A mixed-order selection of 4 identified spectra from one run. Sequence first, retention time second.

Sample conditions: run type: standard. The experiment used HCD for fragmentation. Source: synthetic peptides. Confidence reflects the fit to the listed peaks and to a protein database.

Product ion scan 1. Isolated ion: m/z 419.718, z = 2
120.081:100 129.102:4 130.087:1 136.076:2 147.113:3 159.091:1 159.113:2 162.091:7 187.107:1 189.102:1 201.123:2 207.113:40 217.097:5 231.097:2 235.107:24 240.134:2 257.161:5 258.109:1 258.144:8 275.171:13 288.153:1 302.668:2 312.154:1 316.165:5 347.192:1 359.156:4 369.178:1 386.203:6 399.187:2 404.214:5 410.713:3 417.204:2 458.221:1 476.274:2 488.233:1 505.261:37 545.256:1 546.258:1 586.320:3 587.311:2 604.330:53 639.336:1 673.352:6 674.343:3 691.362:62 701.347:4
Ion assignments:
- y1 +K, 147.11
- y2 +Q, 275.17
- y3 +E, 404.21
- y4 +T, 505.26
- y5 +V, 604.33
- y5++, 302.67
- y6 +S, 691.36
- b2 +FS, 235.11
- y1-H2O, 129.10
- y1-NH3, 130.09
- y2-H2O, 257.16
- y2-NH3, 258.14
- y3-H2O, 386.20
- y4-NH3, 488.23
- y5-H2O, 586.32
- y6-H2O, 673.35
- b2-H2O, 217.10
- b3-H2O, 316.17
- b5-H2O, 546.26
- a2, 207.11
- parent-H2O++, 410.71
- internal SV-CO, 159.11
- internal SV, 187.11
- internal VT, 201.12
- internal TE, 231.10
- internal EQ, 258.11
- internal SVT, 288.15
- internal TEQ, 359.16
- internal VTEQ, 458.22
- immonium F, 120.08
Best match: FSVTEQK, 99%
Elution time: 21.1 minutes

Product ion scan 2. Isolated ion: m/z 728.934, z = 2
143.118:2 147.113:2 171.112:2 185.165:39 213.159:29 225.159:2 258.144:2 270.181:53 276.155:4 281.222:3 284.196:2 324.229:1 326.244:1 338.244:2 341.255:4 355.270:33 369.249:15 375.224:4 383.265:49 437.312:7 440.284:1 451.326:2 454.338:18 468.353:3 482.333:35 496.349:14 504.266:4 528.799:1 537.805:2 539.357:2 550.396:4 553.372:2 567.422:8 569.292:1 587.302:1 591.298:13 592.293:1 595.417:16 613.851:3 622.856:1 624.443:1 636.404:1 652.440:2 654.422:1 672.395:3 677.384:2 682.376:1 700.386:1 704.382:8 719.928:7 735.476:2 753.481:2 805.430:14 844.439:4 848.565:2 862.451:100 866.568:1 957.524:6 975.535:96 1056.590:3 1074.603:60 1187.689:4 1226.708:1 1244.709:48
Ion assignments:
- y1 +K, 147.11
- y2 +E, 276.16
- y3 +V, 375.22
- y4 +E, 504.27
- y5 +S, 591.30
- y6 +I, 704.38
- y7 +T, 805.43
- y8 +G, 862.45
- y9 +L, 975.54
- y10 +V, 1074.60
- y10++, 537.81
- y11 +L, 1187.69
- y12 +G, 1244.71
- y12++, 622.86
- y13++ +V, 672.40
- b2 +LV, 213.16
- b3 +G, 270.18
- b4 +L, 383.27
- b5 +V, 482.33
- b6 +L, 595.42
- b7 +G, 652.44
- b8 +T, 753.48
- b9 +I, 866.57
- y2-H2O, 258.14
- y8-H2O, 844.44
- y9-H2O, 957.52
- y10-H2O, 1056.59
- y10-H2O++, 528.80
- y12-H2O, 1226.71
- y12-H2O++, 613.85
- b8-H2O, 735.48
- b9-H2O, 848.57
- a2, 185.17
- a4, 355.27
- a5, 454.34
- a6, 567.42
- a7, 624.44
- parent-H2O++, 719.93
- internal GL-CO, 143.12
- internal GL, 171.11
- internal LVL, 326.24
- internal VGLV, 369.25
Best match: LVGLVLGTISEVEK, 99%
Elution time: 51.0 minutes

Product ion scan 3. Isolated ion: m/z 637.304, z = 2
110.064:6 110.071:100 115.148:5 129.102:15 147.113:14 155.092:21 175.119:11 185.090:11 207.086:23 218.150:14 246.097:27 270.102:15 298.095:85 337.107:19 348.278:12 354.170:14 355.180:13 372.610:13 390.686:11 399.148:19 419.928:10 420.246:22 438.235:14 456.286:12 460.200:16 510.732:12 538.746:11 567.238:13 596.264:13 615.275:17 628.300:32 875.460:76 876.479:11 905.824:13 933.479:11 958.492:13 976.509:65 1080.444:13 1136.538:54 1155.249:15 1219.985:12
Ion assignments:
- y1 +K, 147.11
- y2 +A, 218.15
- y4 +TT, 420.25
- y8, 875.46
- y8++, 438.24
- y9 +T, 976.51
- y10 +C(cam), 1136.54
- b2 +HC(cam), 298.10
- b3 +T, 399.15
- b5 +PA, 567.24
- y1-H2O, 129.10
- y9-H2O, 958.49
- a2, 270.10
- parent-H2O++, 628.30
- immonium H, 110.07
Best match: HC(cam)TPAWTTTAK, 99%
Elution time: 20.3 minutes

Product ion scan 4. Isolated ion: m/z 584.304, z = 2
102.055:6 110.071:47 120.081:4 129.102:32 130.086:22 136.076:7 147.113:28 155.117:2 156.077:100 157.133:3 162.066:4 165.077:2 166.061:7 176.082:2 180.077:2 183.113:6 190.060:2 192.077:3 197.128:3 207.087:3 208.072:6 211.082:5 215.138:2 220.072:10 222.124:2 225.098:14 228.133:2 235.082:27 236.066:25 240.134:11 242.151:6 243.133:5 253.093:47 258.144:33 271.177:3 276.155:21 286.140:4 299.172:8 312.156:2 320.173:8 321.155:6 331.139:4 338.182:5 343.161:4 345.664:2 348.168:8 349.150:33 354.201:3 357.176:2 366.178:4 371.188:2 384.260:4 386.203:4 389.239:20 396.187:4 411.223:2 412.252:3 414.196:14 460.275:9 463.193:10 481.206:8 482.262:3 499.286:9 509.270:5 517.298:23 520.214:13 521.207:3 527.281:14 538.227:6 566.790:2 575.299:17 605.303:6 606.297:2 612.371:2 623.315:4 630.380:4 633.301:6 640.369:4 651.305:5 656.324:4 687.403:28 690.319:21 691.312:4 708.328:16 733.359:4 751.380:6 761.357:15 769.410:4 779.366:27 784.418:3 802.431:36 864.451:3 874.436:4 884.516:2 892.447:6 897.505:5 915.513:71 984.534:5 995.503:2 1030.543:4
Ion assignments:
- y1 +K, 147.11
- y2 +E, 276.16
- y3 +L, 389.24
- y4 +A, 460.28
- y5 +G, 517.30
- y6 +L, 630.38
- y7 +G, 687.40
- y8 +D, 802.43
- y9 +L, 915.51
- y10 +D, 1030.54
- b2 +HD, 253.09
- b3 +L, 366.18
- b4 +D, 481.21
- b5 +G, 538.23
- b6 +L, 651.31
- b7 +G, 708.33
- b8 +A, 779.37
- b9 +L, 892.45
- y1-H2O, 129.10
- y1-NH3, 130.09
- y2-H2O, 258.14
- y5-H2O, 499.29
- y6-H2O, 612.37
- y8-H2O, 784.42
- y9-H2O, 897.51
- b2-H2O, 235.08
- b3-H2O, 348.17
- b4-H2O, 463.19
- b5-H2O, 520.21
- b6-H2O, 633.30
- b7-H2O, 690.32
- b7-H2O++, 345.66
- b8-H2O, 761.36
- b9-H2O, 874.44
- a2, 225.10
- a3, 338.18
- a6, 623.32
- a9, 864.45
- parent-H2O++, 575.30
- internal LE-CO, 215.14
- internal GLG, 228.13
- internal LGA, 242.15
- internal LE, 243.13
- internal LDG, 286.14
- internal GLGA, 299.17
- internal DGLG, 343.16
- immonium E, 102.06
- immonium H, 110.07
Best match: HDLDGLGALEK, 99%
Elution time: 33.1 minutes